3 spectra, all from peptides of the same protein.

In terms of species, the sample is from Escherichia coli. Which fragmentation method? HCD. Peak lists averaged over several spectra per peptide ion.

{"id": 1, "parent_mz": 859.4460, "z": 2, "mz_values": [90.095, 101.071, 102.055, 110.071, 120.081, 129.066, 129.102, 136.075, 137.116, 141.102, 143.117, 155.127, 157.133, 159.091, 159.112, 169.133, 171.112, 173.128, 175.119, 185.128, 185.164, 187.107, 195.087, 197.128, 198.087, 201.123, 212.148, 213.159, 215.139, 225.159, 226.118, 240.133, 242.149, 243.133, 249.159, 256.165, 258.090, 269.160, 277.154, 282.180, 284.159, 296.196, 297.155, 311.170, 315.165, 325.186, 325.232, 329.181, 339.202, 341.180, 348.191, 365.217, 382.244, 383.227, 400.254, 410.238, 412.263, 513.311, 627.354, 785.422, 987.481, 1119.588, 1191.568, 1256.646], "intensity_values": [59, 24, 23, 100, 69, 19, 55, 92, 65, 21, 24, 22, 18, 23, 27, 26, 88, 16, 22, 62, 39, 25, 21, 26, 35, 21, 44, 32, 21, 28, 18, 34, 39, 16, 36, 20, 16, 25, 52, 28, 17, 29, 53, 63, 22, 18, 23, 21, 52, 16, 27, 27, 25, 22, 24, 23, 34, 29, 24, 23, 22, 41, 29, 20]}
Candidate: LGASVVGFSDSANTSLGK[Label:13C(6)15N(2)] [99%]
Labelled peaks:
155.13	y1
212.15	y2
325.23	y3
412.26	y4
513.31	y5
627.35	y6
785.42	y8
987.48	y10
1191.57	y12
171.11	b2
242.15	b3
329.18	b4
137.12	y1-H2O
311.17	b4-H2O
410.24	b5-H2O
143.12	a2
256.17	int. VVG
315.17	int. GASV
120.08	immonium F

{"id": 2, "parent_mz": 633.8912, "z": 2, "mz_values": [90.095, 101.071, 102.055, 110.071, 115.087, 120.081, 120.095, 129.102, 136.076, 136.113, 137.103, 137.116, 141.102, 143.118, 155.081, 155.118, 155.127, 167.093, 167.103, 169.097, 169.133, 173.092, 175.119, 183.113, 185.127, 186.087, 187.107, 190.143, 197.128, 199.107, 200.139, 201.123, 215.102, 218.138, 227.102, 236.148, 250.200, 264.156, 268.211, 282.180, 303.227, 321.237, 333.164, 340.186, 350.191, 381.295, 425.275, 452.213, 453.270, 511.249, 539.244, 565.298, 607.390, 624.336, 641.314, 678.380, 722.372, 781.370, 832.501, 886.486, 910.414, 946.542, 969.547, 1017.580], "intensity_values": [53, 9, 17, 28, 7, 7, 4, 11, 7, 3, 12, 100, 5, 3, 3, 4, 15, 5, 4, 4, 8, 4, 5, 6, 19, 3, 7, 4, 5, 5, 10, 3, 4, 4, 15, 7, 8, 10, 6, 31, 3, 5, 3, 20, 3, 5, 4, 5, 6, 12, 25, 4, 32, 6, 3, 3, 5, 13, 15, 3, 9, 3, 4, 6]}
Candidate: LK[Label:13C(6)15N(2)]ANPQPELLK[Label:13C(6)15N(2)] [99%]
Labelled peaks:
155.13	y1
268.21	y2
381.30	y3
607.39	y5
832.50	y7
946.54	y8
1017.58	y9
250.20	b2
321.24	b3
886.49	b8
137.12	y1-H2O
303.23	b3-H2O
101.07	immonium Q
102.06	immonium E

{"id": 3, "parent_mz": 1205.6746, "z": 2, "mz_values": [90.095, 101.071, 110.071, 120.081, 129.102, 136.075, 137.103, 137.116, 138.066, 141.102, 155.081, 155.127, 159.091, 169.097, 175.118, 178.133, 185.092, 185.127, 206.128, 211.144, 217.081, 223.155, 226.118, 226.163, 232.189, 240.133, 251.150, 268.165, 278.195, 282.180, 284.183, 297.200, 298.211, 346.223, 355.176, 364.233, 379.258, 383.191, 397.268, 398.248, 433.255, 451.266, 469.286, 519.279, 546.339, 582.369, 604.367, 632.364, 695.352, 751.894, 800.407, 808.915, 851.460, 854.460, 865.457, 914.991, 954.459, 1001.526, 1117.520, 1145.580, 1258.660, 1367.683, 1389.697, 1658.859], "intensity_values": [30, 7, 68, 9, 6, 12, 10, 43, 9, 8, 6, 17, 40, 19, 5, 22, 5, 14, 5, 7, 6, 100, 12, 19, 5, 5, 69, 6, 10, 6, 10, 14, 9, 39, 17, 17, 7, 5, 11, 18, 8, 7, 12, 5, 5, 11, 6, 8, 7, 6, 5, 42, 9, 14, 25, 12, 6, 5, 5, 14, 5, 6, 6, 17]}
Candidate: HIISINDLSR[Label:13C(6)15N(4)]DDLNLVLATAAK[Label:13C(6)15N(2)] [99%]
Labelled peaks:
155.13	y1
226.16	y2
297.20	y3
398.25	y4
469.29	y5
582.37	y6
251.15	b2
364.23	b3
451.27	b4
1389.70	b12
695.35	b12²⁺
751.89	b13²⁺
808.92	b14²⁺
865.46	b15²⁺
914.99	b16²⁺
137.12	y1-H2O
346.22	b3-H2O
433.26	b4-H2O
546.34	b5-H2O
800.41	b14-NH3²⁺
223.16	a2
185.13	int. LA
110.07	immonium H

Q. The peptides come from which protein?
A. Aspartate carbamoyltransferase catalytic subunit (pyrB, P0A786).

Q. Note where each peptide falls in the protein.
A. HIISINDLSRDDLNLVLATAAK (9-30), LKANPQPELLK (31-41), LGASVVGFSDSANTSLGK (67-84).

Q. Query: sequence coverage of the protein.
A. Sequence coverage: 51/311 residues, 16%.